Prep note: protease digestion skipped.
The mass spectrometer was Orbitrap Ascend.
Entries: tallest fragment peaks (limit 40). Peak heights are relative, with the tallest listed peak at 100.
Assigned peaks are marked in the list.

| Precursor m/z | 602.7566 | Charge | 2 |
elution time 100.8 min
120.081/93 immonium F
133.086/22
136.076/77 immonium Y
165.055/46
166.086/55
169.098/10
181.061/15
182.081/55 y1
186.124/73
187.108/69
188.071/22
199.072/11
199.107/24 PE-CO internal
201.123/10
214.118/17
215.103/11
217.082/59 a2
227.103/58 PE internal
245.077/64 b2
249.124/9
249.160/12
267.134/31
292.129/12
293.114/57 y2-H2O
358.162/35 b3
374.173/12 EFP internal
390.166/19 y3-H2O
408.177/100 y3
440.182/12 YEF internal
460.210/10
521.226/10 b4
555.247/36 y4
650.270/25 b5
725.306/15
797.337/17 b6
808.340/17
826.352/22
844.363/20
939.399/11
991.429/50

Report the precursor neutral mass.
1203.499 Da, found by subtracting 1.00728 from the m/z and multiplying the difference by 2.

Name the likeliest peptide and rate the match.
DELYEFPEY, probability 0.99